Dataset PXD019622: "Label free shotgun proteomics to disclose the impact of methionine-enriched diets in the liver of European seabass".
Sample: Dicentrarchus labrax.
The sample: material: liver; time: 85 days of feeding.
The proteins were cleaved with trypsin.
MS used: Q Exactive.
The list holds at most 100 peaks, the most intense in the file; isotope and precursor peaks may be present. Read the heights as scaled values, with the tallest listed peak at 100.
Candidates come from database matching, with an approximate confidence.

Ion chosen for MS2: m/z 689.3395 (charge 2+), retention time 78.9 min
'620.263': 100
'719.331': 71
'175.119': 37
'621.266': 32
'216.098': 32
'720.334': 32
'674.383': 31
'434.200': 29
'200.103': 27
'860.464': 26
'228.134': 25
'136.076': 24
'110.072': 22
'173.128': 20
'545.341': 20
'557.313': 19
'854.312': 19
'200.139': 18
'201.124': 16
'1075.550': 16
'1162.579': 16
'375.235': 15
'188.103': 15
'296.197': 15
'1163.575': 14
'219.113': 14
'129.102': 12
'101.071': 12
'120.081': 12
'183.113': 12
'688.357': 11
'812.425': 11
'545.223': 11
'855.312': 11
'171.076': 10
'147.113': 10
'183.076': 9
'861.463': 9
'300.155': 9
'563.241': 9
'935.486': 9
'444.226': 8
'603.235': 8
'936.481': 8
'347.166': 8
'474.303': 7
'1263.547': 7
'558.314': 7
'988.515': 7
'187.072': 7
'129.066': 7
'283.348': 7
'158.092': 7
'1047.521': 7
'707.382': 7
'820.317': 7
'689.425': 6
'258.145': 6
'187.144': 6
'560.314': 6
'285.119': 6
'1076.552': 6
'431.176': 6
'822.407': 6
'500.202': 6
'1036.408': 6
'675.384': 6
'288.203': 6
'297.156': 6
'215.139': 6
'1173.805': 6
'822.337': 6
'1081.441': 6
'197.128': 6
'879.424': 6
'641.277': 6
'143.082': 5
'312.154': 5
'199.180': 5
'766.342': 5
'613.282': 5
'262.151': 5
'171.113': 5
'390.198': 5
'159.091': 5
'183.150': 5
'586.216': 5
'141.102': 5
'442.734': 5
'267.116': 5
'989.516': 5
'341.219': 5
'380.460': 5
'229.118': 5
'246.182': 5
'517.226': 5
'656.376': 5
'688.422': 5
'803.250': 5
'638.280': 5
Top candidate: NTSSQWEAVLSR [99%]
Modified residues: none; Formula: C58H92N18O21; Calculated mass: 1376.6684 Da; Precursor error: -2.9 ppm; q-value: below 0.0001; Observed mass: 1376.664 Da; Residues whose order the peaks leave open: N1-T2
Matched peaks: 101.071 [immonium Q], 158.092 [y1-NH3], 159.091 [immonium W], 175.119 [y1], 188.103 [a2], 216.098 [b2], 262.151 [y2], 285.119 [b3-H2O], 300.155 [int. EAV], 375.235 [y3], 474.303 [y4], 545.341 [y5], 656.376 [y6-H2O], 674.383 [y6], 675.384 [y6 isotope], 860.464 [y7], 861.463 [y7 isotope], 988.515 [y8], 989.516 [y8 isotope], 1075.550 [y9], 1076.552 [y9 isotope], 1162.579 [y10], 1163.575 [y10 isotope]